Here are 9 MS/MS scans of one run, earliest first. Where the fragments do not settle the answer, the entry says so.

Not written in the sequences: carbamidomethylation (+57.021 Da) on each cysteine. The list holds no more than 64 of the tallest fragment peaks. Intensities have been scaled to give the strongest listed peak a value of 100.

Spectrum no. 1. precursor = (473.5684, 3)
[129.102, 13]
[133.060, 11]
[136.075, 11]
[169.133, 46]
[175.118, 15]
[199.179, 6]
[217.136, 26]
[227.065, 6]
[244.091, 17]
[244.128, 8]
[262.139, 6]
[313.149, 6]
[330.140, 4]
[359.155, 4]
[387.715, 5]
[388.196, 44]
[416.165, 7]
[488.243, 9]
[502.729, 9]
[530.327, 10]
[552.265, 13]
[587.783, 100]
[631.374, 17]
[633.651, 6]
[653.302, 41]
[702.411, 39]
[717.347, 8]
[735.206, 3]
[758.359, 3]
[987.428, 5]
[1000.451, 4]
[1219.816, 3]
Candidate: LMAVNDMRPSER
Assignment confidence: almost certain
Peak annotations: 587.783 = y10++ | 388.196 = y6++ | 653.302 = y11++ | 217.136 = a2+ | 175.118 = y1+ | 552.265 = y9++ | 488.243 = y4+ | 502.729 = y8++ | 987.428 = y8-NH3+ | 758.359 = y6-NH3+

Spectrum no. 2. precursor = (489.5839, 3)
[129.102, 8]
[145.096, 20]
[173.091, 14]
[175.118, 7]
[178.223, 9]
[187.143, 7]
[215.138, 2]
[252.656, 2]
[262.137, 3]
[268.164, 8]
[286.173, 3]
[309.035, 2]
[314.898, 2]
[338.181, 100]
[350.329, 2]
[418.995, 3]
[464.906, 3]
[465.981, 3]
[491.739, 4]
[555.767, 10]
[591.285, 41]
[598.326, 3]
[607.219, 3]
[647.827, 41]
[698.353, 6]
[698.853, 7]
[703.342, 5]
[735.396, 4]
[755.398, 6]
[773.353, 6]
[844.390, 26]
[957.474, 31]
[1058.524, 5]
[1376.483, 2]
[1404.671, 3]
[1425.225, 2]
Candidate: ATLAQERFPDYR
Assignment confidence: almost certain
Peak annotations: 338.181 = y2+ | 591.285 = y9++ | 647.827 = y10++ | 145.096 = a2+ | 173.091 = b2+ | 555.767 = y8++ | 268.164 = b3-H2O+ | 187.143 = int. TL-CO | 175.118 = y1+ | 698.853 = y11++ M+1 | 698.353 = y11++ | 491.739 = y7++ | 286.173 = b3+ | 215.138 = int. TL

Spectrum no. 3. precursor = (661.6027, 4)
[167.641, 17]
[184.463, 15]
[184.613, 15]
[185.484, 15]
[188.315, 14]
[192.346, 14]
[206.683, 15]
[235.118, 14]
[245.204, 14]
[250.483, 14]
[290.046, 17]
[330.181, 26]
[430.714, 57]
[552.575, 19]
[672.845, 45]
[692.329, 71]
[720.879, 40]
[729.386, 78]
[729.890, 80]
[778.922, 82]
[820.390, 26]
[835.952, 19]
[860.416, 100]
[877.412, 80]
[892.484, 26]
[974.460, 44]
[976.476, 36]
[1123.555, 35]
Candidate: YKTAPRPEGSGVTLVINPASGSGTGAR
Assignment confidence: about even
Peak annotations: 860.416 = y10+ | 778.922 = b15++ | 729.890 = b14++ M+1 | 729.386 = b14++ | 692.329 = y8+ | 430.714 = y10++ | 672.845 = b13++ | 974.460 = y11+ | 720.879 = b14-NH3++ | 892.484 = b17++

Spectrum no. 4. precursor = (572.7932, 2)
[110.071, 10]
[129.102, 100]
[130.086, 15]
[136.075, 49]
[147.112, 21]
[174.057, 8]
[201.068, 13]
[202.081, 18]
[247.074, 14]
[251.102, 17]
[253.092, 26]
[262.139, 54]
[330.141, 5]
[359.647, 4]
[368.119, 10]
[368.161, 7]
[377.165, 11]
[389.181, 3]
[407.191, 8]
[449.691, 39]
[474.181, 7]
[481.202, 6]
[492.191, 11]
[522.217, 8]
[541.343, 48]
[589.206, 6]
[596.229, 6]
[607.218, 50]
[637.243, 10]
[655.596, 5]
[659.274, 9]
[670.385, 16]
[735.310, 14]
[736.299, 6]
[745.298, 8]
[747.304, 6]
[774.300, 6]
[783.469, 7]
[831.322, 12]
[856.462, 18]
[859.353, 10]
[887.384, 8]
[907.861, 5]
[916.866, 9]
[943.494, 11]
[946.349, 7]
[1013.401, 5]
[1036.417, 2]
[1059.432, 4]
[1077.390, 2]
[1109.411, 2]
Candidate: NSSWEPIVGR
Assignment confidence: highly likely
Peak annotations: 541.343 = y5+ | 856.462 = y7+ | 202.081 = b2+ | 670.385 = y6+ | 943.494 = y8+

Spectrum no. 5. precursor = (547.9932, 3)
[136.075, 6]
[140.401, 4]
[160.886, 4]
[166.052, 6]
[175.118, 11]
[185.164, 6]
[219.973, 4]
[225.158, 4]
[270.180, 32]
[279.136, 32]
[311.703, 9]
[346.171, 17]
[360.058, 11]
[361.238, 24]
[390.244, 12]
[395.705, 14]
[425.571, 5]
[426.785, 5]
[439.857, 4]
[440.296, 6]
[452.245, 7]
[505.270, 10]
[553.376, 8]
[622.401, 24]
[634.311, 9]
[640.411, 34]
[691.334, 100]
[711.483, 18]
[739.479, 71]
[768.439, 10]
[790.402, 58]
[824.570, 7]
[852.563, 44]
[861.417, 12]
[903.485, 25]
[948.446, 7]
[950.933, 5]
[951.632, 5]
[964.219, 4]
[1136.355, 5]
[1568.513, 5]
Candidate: RALVLSVLVGEDSKR
Assignment confidence: almost certain
Peak annotations: 691.334 = y6+ | 739.479 = b7+ | 790.402 = y7+ | 852.563 = b8+ | 640.411 = b6+ | 270.180 = int. LVG | 903.485 = y8+ | 361.238 = b7-H2O++ | 622.401 = b6-H2O+ | 711.483 = a7+ | 346.171 = y6++ | 395.705 = y7++ | 390.244 = y3+ | 175.118 = y1+ | 505.270 = y4+ | 311.703 = b6-H2O++ | 634.311 = y5+ | 553.376 = b5+ | 452.245 = y8++ | 824.570 = a8+ | 440.296 = b4+ | 951.632 = b9+ | 426.785 = b8++

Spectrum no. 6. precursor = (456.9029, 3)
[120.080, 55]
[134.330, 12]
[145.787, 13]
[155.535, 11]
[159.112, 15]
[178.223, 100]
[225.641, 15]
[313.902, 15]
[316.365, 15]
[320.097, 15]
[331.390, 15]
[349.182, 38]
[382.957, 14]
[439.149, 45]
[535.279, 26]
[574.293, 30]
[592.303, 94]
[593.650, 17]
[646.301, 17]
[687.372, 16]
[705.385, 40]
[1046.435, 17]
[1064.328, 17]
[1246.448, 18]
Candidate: GGFTGMLLGSVSSR
Assignment confidence: highly likely
Peak annotations: 592.303 = y6+ | 120.080 = imm F | 705.385 = y7+ | 349.182 = y3+ | 574.293 = y6-H2O+ | 535.279 = y5+ | 646.301 = b7-H2O+ | 687.372 = y7-H2O+

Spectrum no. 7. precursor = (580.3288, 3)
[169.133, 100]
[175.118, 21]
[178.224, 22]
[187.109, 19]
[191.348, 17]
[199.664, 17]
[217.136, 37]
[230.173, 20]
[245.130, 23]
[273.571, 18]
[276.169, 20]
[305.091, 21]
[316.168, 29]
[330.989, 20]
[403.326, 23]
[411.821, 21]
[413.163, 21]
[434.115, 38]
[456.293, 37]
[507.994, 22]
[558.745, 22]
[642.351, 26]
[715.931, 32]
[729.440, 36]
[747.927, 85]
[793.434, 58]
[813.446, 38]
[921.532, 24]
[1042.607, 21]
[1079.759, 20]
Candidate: LMALELFKPFVM[Oxidation]KR
Assignment confidence: highly likely
Peak annotations: 747.927 = y12++ | 793.434 = y6+ | 813.446 = y13++ | 217.136 = a2+ | 729.440 = y6-CH4SO+ | 715.931 = y12-CH4SO++ | 316.168 = b3+ | 921.532 = y7+ | 245.130 = b2+ | 175.118 = y1+

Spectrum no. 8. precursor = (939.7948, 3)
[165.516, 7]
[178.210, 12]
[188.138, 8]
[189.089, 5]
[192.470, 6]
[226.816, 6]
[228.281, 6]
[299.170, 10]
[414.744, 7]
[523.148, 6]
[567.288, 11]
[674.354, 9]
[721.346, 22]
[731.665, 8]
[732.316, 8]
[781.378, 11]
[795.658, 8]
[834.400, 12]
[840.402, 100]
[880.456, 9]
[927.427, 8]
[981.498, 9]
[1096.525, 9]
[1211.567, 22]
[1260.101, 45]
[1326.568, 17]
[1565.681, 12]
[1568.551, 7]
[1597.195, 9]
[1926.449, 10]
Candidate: LGQPPSGYGVLLATHDDDTVDVFTSGR
Assignment confidence: highly likely
Peak annotations: 840.402 = b9-NH3+ | 1260.101 = y24++ | 1211.567 = y11+ | 1326.568 = y12+ | 567.288 = y5+ | 781.378 = y7+ | 299.170 = b3+ | 1096.525 = y10+ | 880.456 = y8+ | 981.498 = y9+ | 732.316 = y13++

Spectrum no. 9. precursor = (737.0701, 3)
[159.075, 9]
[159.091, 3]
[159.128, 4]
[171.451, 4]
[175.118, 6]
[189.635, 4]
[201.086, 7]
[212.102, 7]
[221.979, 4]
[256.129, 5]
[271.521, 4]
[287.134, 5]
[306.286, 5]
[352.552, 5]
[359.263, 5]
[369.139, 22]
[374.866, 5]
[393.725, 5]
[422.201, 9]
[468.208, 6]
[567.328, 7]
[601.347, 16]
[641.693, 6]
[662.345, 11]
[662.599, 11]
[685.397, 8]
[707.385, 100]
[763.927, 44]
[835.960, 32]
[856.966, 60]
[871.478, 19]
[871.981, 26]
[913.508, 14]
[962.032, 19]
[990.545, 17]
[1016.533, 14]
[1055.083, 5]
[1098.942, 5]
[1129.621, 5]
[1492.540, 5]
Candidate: TGAGPIWIPDESIVVIRTER
Assignment confidence: highly likely
Peak annotations: 707.385 = y12++ | 856.966 = y14++ | 763.927 = y13++ | 962.032 = y16++ | 990.545 = y17++ | 601.347 = y10++ | 913.508 = y15++ | 159.075 = b2+ | 212.102 = b3-H2O+ | 175.118 = y1+ | 287.134 = b4+ | 159.091 = imm W

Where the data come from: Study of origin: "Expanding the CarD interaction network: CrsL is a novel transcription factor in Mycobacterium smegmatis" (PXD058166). The biological source of the sample is Mycolicibacterium smegmatis. Conditions of this sample: material: cells; genotype: CarD-FLAG; treatment: anhydrotetracycline induction; dose: 1 ng/mL anhydrotetracycline; time: stationary phase (24 h); medium: Middlebrook 7H9 with 0.2% glycerol and 0.05% Tween 80; extract: anti-FLAG immunoprecipitation eluate. Peptides were produced with trypsin as the protease. Instrument: Orbitrap Fusion Lumos (fragmentation by HCD).